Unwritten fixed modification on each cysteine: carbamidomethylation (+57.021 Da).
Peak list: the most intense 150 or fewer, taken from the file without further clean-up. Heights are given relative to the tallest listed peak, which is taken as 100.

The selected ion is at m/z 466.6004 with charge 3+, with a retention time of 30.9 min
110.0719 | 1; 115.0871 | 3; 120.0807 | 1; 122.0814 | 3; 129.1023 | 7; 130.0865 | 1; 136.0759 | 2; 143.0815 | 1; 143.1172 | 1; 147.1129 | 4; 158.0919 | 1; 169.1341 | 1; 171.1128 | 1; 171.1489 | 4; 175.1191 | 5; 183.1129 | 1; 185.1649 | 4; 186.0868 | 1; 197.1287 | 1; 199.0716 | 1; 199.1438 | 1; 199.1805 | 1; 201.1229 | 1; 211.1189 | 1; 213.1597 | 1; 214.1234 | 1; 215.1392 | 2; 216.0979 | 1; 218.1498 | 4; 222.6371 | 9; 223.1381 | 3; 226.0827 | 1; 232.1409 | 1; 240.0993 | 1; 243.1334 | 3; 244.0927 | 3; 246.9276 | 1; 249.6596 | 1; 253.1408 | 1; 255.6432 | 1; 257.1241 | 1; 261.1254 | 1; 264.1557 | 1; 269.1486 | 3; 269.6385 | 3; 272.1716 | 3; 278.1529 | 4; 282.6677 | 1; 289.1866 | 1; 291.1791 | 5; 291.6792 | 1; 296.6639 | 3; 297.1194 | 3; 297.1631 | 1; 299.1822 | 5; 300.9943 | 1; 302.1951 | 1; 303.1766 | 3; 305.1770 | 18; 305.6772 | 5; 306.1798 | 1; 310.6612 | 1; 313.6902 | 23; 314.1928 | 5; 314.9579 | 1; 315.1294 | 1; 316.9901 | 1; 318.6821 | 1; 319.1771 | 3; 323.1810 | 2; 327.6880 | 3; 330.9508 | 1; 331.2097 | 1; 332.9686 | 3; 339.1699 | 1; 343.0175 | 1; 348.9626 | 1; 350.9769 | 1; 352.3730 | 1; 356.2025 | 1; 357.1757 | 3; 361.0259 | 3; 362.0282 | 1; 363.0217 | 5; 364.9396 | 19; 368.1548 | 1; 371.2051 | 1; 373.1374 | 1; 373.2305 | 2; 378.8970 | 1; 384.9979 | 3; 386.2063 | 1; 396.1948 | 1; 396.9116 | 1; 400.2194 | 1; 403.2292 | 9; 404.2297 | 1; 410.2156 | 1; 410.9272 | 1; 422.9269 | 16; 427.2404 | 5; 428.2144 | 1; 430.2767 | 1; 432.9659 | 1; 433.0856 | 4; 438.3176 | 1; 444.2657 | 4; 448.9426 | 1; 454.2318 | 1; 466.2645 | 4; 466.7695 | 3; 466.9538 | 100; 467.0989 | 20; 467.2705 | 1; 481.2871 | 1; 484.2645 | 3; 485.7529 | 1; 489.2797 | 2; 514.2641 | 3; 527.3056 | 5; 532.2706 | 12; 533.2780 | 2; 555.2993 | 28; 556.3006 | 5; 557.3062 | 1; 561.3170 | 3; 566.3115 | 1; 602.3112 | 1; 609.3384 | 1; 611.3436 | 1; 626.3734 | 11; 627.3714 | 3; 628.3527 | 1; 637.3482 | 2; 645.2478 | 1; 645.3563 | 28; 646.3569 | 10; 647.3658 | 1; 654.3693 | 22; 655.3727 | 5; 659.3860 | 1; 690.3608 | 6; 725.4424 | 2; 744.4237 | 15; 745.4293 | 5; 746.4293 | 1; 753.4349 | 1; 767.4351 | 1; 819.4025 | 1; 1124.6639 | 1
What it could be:
1. [Carbamyl]-VRQQVVLENAAK [0.99]
Modified residues: carbamylation on the N-terminus | Formula: C59H104N20O19 | Mass error: +0.5 ppm | Matched intensity: 43% | Taxon: Homo sapiens | Observed mass: 1396.779 Da
Ion assignments: b4+ (555.2993) | y6+ (645.3563) | b5+ (654.3693) | y7+ (744.4237) | y5+ (532.2706) | a5+ (626.3734) | y6+ 13C (646.3569) | y4+ (403.2292) | y1-H2O+ (129.1023) | b4+ 13C (556.3006) | b5+ 13C (655.3727) | y7+ 13C (745.4293) | b2+ (299.1822) | a4+ (527.3056) | b3+ (427.2404) | internal VV-CO (171.1489) | b4++ (278.1529) | y1+ (147.1129) | y2+ (218.1498) | internal VL-CO (185.1649) | b5++ (327.6880) | internal LE (243.1334) | internal ENA-H2O (297.1194) | y5-H2O+ (514.2641) | a5+ 13C (627.3714) | internal LEN (357.1757) | b4-H2O++ (269.1486) | internal EN (244.0927) | b5-NH3++ (319.1771) | a1+ (115.0871) | b4-NH3++ (269.6385) | y6++ (323.1810) | a6+ (725.4424) | b8-H2O++ (489.2797) | internal LE-CO (215.1392) | y5+ 13C (533.2780) | internal VV (199.1438) | internal QQ (257.1241) | y7+ 13C2 (746.4293) | y4-NH3+ (386.2063) | internal EN-H2O (226.0827) | internal VL (213.1597) | b1+ (143.0815) | y3+ (289.1866) | internal LENA (428.2144) | b6+ (753.4349) | b3++ (214.1234) | y2-NH3+ (201.1229) | y1-NH3+ (130.0865) | internal ENA (315.1294) | y11++ (628.3527) | y6+ 13C2 (647.3658) | b5-H2O++ (318.6821) | internal NA (186.0868) | internal NA-CO (158.0919) | internal EN-CO (216.0979) | b4+ 13C2 (557.3062) | b3-NH3+ (410.2156) | y4+ 13C (404.2297)

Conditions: The sample was obtained from Homo sapiens. Fragmentation was carried out by HCD.